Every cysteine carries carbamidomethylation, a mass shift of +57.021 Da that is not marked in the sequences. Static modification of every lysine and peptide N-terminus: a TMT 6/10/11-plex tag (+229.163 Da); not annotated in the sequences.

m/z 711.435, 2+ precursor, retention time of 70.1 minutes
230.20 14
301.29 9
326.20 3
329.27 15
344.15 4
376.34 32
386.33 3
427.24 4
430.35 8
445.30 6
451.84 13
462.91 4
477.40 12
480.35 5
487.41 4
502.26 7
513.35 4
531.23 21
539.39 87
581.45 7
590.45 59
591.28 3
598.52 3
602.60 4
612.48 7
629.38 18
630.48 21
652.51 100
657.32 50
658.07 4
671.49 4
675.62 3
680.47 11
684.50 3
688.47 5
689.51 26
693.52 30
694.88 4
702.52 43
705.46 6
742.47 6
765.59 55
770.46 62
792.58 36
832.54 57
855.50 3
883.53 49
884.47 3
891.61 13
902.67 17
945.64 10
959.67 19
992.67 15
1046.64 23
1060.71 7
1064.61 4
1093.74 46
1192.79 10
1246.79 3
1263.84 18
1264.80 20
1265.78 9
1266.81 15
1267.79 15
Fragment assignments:
- y1, 376.34
- y2, 477.40
- y3, 590.45
- y4, 705.46
- y5, 792.58
- y6, 891.61
- y7, 992.67
- y8, 1093.74
- b1, 329.27
- b2, 430.35
- b4, 630.48
- b6, 832.54
- b7, 945.64
- b8, 1046.64
- y4-NH3, 688.47
- b3-H2O, 513.35
- b4-H2O, 612.48
- a1, 301.29
- a5, 689.51
- p-H2O^2+, 702.52
- y3 iso1, 591.28
Match: VTTVSDLTK - very high
Modifications: only the fixed ones; Molecular formula: C57[13C]8H114N12[15N]2O20; Backbone bonds with an ion: 8 of 8; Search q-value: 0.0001; Observed mass: 1420.855 Da; Order taken from the database: none

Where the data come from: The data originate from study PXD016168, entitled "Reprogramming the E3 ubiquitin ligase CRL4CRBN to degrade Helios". Taxon: Homo sapiens. Sample conditions: run type: fraction series; strain: Jurkat; material: cells; health: T-cell acute lymphoblastic leukemia cell line; time: 4 hours; tmt channels: vehicle (DMSO) x3, ALV1 1 µM, ALV2 1 µM; fraction: 17. Digested with trypsin. Spectra from Orbitrap Fusion Lumos, fragmentation method CID. Fragment masses are of low resolution, good to about 0.5 m/z.